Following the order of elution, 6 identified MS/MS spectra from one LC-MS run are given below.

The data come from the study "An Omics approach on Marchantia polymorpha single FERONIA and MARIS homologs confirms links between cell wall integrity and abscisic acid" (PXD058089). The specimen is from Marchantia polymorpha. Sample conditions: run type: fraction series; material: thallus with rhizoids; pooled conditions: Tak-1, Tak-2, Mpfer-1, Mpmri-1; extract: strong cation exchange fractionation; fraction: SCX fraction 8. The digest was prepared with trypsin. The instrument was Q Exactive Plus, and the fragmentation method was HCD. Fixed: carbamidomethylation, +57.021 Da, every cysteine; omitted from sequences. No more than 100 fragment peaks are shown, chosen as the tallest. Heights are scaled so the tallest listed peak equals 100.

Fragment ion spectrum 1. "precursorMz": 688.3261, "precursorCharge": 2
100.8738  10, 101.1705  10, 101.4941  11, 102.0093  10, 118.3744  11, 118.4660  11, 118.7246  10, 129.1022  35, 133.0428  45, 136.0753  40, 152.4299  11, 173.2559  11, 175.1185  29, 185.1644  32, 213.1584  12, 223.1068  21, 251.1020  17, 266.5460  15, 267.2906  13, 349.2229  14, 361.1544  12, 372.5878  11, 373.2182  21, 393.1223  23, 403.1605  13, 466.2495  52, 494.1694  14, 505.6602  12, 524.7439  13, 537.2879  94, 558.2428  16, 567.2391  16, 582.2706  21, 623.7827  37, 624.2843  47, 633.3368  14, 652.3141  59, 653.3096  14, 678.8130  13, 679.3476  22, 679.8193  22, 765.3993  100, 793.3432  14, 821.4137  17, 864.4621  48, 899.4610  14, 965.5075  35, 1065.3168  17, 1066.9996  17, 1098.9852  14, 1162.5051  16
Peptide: YSCTVIDAPGHR
How sure: almost certain
Elemental formula: C58H90N18O19S | Order not shown by the fragments: Y1-S2, P9-H11
Fragment ions: 175.1185 = y1 +R, 466.2495 = y4 +PGH, 537.2879 = y5 +A, 652.3141 = y6 +D, 765.3993 = y7 +I, 864.4621 = y8 +V, 965.5075 = y9 +T, 251.1020 = b2 +YS, 393.1223 = b3-H2O, 494.1694 = b4-H2O, 223.1068 = a2, 185.1644 = int(VI-CO), 213.1584 = int(VI), 361.1544 = int(CTV), 133.0428 = imm C(cam), 136.0753 = imm Y

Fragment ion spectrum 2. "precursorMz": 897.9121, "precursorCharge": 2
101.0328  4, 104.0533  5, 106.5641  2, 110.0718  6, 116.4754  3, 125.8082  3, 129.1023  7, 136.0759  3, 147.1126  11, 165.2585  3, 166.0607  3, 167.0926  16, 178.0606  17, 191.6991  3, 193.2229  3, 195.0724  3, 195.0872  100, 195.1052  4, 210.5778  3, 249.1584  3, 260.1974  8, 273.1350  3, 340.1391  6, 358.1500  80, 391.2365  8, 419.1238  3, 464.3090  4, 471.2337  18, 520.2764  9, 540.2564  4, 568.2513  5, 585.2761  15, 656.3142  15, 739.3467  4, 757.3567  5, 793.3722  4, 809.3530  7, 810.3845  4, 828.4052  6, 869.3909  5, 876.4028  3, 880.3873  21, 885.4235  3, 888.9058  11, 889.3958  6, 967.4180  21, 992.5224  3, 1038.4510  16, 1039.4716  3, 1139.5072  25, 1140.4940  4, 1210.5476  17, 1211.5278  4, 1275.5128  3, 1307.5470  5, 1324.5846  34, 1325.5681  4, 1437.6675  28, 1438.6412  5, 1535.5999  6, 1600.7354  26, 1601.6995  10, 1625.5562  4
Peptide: GHYLNATAGTCEEMLK
How sure: almost certain
Elemental formula: C75H119N21O26S2 | Order not shown by the fragments: C11-E12
Fragment ions: 147.1126 = y1 +K, 260.1974 = y2 +L, 391.2365 = y3 +M, 520.2764 = y4 +E, 809.3530 = y6 +CE, 967.4180 = y8 +GT, 1038.4510 = y9 +A, 1139.5072 = y10 +T, 1210.5476 = y11 +A, 1324.5846 = y12 +N, 1437.6675 = y13 +L, 1600.7354 = y14 +Y, 869.3909 = y15++ +H, 195.0872 = b2 +GH, 358.1500 = b3 +Y, 471.2337 = b4 +L, 585.2761 = b5 +N, 656.3142 = b6 +A, 757.3567 = b7 +T, 828.4052 = b8 +A, 885.4235 = b9 +G, 1535.5999 = b14, 129.1023 = y1-H2O, 1307.5470 = y12-NH3, 340.1391 = b3-H2O, 568.2513 = b5-NH3, 739.3467 = b7-H2O, 810.3845 = b8-H2O, 167.0926 = a2, 888.9058 = prec-H2O++, 889.3958 = prec-NH3++, 419.1238 = int(CEE), 104.0533 = imm M, 110.0718 = imm H, 136.0759 = imm Y

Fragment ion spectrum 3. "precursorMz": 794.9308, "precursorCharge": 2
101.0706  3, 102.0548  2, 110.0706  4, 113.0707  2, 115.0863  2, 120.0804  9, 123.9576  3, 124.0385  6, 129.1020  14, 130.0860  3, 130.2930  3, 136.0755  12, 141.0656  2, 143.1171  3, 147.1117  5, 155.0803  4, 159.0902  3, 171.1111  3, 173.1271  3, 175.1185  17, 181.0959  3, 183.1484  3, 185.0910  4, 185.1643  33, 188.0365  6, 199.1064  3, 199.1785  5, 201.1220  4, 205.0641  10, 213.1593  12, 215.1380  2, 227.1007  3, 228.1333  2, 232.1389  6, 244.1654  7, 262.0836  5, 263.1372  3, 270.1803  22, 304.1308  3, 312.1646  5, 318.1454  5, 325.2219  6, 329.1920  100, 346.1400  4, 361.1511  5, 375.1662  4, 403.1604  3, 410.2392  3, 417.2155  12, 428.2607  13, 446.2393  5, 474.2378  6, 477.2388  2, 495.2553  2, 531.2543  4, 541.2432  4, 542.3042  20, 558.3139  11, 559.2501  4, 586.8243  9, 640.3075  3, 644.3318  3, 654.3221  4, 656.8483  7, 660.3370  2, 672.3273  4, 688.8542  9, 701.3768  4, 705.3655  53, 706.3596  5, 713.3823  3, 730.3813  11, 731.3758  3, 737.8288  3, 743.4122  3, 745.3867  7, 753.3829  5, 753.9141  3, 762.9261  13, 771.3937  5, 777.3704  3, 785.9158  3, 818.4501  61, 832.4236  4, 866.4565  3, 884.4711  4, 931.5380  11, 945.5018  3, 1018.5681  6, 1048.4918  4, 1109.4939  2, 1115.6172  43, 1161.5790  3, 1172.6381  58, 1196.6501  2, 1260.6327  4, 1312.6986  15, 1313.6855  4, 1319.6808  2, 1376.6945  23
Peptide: VIGM[Oxidation]GPSIIYNVPGR
How sure: almost certain
Elemental formula: C71H117N19O20S | Order not shown by the fragments: none
Fragment ions: 175.1185 = y1 +R, 232.1389 = y2 +G, 329.1920 = y3 +P, 428.2607 = y4 +V, 542.3042 = y5 +N, 705.3655 = y6 +Y, 818.4501 = y7 +I, 931.5380 = y8 +I, 1018.5681 = y9 +S, 1115.6172 = y10 +P, 558.3139 = y10++, 1172.6381 = y11 +G, 586.8243 = y11++, 1319.6808 = y12 +M[Oxidation], 660.3370 = y12++, 1376.6945 = y13 +G, 688.8542 = y13++, 745.3867 = y14++ +I, 213.1593 = b2 +VI, 270.1803 = b3 +G, 417.2155 = b4 +M[Oxidation], 474.2378 = b5 +G, 1161.5790 = b11, 312.1646 = y3-NH3, 1312.6986 = y13-CH4SO, 656.8483 = y13-CH4SO++, 410.2392 = b5-CH4SO, 640.3075 = b7-H2O, 185.1643 = a2, 446.2393 = a5, 762.9261 = prec-CH4SO++, 785.9158 = prec-H2O++, 143.1171 = int(IG-CO), 155.0803 = int(GP), 171.1111 = int(IG), 173.1271 = int(SI-CO), 185.0910 = int(PS), 201.1220 = int(SI), 205.0641 = int(GM[Oxidation]), 262.0836 = int(GM[Oxidation]G), 318.1454 = int(IGM[Oxidation]), 375.1662 = int(IGM[Oxidation]G), 136.0755 = imm Y

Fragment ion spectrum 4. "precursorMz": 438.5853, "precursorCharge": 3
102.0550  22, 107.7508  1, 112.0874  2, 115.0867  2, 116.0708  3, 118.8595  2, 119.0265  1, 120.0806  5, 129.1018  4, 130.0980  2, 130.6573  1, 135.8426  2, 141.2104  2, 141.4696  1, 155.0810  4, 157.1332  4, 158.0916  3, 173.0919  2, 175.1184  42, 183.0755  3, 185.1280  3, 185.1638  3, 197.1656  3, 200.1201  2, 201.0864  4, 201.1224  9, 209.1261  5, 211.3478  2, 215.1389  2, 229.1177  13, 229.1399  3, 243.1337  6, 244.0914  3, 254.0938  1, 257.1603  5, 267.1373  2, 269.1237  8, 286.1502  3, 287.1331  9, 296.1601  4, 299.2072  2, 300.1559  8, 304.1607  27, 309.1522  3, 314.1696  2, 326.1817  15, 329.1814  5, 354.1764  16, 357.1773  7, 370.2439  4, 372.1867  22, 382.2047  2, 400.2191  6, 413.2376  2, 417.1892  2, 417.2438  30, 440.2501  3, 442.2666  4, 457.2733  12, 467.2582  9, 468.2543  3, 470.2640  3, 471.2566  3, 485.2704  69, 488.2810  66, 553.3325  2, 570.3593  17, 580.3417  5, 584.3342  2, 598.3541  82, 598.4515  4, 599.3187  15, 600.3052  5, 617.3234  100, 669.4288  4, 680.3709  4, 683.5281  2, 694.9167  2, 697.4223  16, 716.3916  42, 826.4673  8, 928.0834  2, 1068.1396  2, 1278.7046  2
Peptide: KGADILVEALER
How sure: almost certain
Elemental formula: C57H100N16O19 | Order not shown by the fragments: K1-A3
Fragment ions: 175.1184 = y1 +R, 304.1607 = y2 +E, 417.2438 = y3 +L, 209.1261 = y3++, 488.2810 = y4 +A, 617.3234 = y5 +E, 716.3916 = y6 +V, 257.1603 = b3 +KGA, 372.1867 = b4 +D, 485.2704 = b5 +I, 598.3541 = b6 +L, 697.4223 = b7 +V, 826.4673 = b8 +E, 158.0916 = y1-NH3, 286.1502 = y2-H2O, 287.1331 = y2-NH3, 400.2191 = y3-NH3, 200.1201 = y3-H2O++, 471.2566 = y4-NH3, 599.3187 = y5-H2O, 120.0806 = b3-H2O++, 354.1764 = b4-H2O, 467.2582 = b5-H2O, 580.3417 = b6-H2O, 440.2501 = b9-H2O++, 457.2733 = a5, 570.3593 = a6, 669.4288 = a7, 157.1332 = int(AL-CO), 173.0919 = int(EA-CO), 183.0755 = int(EA-H2O), 185.1280 = int(AL), 201.0864 = int(EA), 201.1224 = int(DI-CO), 215.1389 = int(LE-CO), 229.1177 = int(DI), 243.1337 = int(LE), 244.0914 = int(GAD), 296.1601 = int(EAL-H2O), 300.1559 = int(ADI), 314.1696 = int(EAL), 357.1773 = int(GADI), 413.2376 = int(ADIL), 102.0550 = imm E, 112.0874 = imm R-NH3

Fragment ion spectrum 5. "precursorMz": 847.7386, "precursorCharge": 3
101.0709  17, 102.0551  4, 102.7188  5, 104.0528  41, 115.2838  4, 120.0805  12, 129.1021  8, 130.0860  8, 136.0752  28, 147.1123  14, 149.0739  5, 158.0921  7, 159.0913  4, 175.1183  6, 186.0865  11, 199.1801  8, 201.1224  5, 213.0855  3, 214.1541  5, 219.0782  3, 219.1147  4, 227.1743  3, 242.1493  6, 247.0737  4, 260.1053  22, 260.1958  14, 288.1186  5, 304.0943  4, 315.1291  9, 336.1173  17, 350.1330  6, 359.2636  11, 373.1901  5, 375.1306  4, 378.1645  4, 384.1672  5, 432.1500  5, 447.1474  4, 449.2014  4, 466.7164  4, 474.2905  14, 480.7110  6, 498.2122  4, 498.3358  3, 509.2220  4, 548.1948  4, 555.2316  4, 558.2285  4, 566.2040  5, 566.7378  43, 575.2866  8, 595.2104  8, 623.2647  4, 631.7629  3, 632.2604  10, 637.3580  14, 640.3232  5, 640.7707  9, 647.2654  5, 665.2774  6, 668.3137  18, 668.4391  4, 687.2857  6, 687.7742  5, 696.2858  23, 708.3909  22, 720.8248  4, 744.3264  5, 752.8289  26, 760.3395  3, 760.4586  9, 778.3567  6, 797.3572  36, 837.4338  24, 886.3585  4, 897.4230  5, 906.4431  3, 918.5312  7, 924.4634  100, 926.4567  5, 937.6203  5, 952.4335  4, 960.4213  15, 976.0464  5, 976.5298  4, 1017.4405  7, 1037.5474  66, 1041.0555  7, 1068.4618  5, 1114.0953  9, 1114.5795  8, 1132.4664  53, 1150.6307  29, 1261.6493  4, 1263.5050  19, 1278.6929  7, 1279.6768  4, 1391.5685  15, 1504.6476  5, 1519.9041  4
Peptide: M[Oxidation]VHNGIEYGDMQLISEAYDVLK
How sure: almost certain
Elemental formula: C111H173N27O37S2 | Order not shown by the fragments: M1-H3
Fragment ions: 147.1123 = y1 +K, 260.1958 = y2 +L, 359.2636 = y3 +V, 474.2905 = y4 +D, 637.3580 = y5 +Y, 708.3909 = y6 +A, 837.4338 = y7 +E, 924.4634 = y8 +S, 1037.5474 = y9 +I, 1150.6307 = y10 +L, 1278.6929 = y11 +Q, 384.1672 = b3 +M[Oxidation]VH, 498.2122 = b4 +N, 555.2316 = b5 +G, 668.3137 = b6 +I, 797.3572 = b7 +E, 960.4213 = b8 +Y, 480.7110 = b8++, 1017.4405 = b9 +G, 509.2220 = b9++, 1132.4664 = b10 +D, 566.7378 = b10++, 1263.5050 = b11 +M, 632.2604 = b11++, 1391.5685 = b12 +Q, 696.2858 = b12++, 1504.6476 = b13 +L, 752.8289 = b13++, 129.1021 = y1-H2O, 130.0860 = y1-NH3, 558.2285 = b10-NH3++, 687.2857 = b12-H2O++, 687.7742 = b12-NH3++, 219.1147 = a2, 640.3232 = a6, 199.1801 = int(LI-CO), 201.1224 = int(IS), 214.1541 = int(QL-CO), 219.0782 = int(DM-CO), 227.1743 = int(LI), 242.1493 = int(QL), 247.0737 = int(DM), 260.1053 = int(MQ), 288.1186 = int(SEA), 304.0943 = int(GDM), 336.1173 = int(YGD), 350.1330 = int(EYG), 373.1901 = int(MQL), 375.1306 = int(DMQ), 378.1645 = int(YDV), 432.1500 = int(GDMQ), 449.2014 = int(AYDV), 101.0709 = imm Q, 102.0551 = imm E, 104.0528 = imm M, 136.0752 = imm Y

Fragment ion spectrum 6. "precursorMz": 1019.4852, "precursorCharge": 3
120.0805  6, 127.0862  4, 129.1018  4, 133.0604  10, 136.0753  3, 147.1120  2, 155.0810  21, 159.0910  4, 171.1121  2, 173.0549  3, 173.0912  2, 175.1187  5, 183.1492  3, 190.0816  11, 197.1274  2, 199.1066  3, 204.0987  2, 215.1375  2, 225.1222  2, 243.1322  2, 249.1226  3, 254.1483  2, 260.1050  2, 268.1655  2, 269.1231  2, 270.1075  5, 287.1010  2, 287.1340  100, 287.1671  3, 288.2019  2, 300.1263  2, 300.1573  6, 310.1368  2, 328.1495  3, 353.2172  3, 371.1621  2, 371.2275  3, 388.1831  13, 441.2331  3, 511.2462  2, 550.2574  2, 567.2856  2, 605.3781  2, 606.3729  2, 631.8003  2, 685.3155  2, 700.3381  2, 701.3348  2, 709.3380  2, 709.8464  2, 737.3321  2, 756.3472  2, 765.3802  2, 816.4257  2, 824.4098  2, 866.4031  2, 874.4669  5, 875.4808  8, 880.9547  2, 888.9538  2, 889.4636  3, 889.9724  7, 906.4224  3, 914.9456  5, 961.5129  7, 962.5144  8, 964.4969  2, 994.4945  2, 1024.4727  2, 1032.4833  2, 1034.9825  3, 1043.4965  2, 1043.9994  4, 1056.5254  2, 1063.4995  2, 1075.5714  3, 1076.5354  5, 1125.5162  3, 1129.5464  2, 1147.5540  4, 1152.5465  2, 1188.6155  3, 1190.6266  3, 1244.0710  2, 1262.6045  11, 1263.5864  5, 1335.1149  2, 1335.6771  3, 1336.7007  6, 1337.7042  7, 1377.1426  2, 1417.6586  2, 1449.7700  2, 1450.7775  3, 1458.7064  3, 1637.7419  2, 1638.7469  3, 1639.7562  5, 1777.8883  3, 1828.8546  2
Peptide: GPIENLSDHLADPVANNAWAYATTFTPGN
How sure: almost certain
Elemental formula: C136H198N36O45 | Order not shown by the fragments: G1-P2, E4-N5, L6-L10, P13-V14, N16-A18, W19-A20, Y21-A22, T23-F25
Fragment ions: 133.0604 = y1 +N, 190.0816 = y2 +G, 287.1340 = y3 +P, 388.1831 = y4 +T, 737.3321 = y7 +TTF, 155.0810 = b2 +GP, 268.1655 = b3 +I, 511.2462 = b5 +EN, 1076.5354 = b10, 1147.5540 = b11 +A, 1262.6045 = b12 +D, 631.8003 = b12++, 1458.7064 = b14 +PV, 765.3802 = b15++ +A, 1828.8546 = b18 +NNA, 914.9456 = b18++, 1043.4965 = b20++ +WA, 1335.1149 = b25++, 173.0549 = y2-NH3, 269.1231 = y3-H2O, 270.1075 = y3-NH3, 371.1621 = y4-NH3, 1024.4727 = y10-H2O, 1129.5464 = b11-H2O, 906.4224 = b18-NH3++, 1034.9825 = b20-NH3++, 1377.1426 = b26-NH3++, 127.0862 = a2, 171.1121 = int(VA), 173.0912 = int(AT), 197.1274 = int(PV), 199.1066 = int(TP), 215.1375 = int(IE-CO), 225.1222 = int(IE-H2O), 243.1322 = int(IE), 249.1226 = int(TF), 300.1263 = int(ANN), 567.2856 = int(PVANNA), 120.0805 = imm F, 136.0753 = imm Y, 159.0910 = imm W, 1043.9994 = b20++ iso1